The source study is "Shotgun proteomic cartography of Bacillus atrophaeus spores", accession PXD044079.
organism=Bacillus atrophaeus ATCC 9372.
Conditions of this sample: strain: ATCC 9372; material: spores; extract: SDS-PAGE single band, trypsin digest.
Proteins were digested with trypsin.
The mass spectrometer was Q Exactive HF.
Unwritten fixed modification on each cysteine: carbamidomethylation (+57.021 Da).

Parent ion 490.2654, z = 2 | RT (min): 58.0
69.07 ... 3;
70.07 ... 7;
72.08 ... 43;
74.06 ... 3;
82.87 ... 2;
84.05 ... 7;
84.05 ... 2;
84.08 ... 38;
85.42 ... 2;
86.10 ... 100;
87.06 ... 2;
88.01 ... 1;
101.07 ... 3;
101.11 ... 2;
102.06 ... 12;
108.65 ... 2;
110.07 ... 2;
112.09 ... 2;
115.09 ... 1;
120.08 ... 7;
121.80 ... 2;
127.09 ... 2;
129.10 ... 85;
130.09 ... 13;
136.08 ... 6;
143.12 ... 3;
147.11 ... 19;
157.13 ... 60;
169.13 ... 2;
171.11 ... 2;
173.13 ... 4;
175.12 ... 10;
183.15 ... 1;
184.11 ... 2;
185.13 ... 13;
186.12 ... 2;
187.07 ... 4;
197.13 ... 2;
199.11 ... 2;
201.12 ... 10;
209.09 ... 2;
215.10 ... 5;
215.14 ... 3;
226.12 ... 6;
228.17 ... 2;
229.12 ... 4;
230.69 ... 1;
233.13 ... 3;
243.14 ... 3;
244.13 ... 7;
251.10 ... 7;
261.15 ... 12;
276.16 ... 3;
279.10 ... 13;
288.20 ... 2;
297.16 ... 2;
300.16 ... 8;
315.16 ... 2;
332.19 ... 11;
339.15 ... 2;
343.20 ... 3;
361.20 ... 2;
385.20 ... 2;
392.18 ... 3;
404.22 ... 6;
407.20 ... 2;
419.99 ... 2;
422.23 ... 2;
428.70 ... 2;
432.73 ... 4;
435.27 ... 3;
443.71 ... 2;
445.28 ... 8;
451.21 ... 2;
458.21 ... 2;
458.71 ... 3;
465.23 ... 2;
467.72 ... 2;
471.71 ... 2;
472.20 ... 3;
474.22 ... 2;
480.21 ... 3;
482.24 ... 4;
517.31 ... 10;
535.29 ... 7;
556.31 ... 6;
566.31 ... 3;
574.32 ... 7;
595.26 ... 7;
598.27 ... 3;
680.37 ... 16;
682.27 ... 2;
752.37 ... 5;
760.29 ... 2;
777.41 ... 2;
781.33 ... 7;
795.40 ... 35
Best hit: AIDYLQTR [0.99]
Modifications: none
Theoretical neutral mass: 978.5134 Da
Precursor mass error: +2.9 ppm
Matched intensity: 38%
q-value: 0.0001
Source protein: Hydrolase (BATR1942_12915, A0ABM5LZZ2)
Location: 148-155
Taxon: Bacillus atrophaeus
Measured neutral mass: 978.516 Da
Marked peaks: 74.06 [imm. T], 84.05 [imm. Q-NH3], 86.10 [imm. L/I], 101.07 [imm. Q], 112.09 [imm. R-NH3], 136.08 [imm. Y], 157.13 [a2], 175.12 [y1], 185.13 [b2], 276.16 [y2], 300.16 [b3], 343.20 [internal LQT], 392.18 [internal IDY], 404.22 [y3], 517.31 [y4], 680.37 [y5], 795.40 [y6]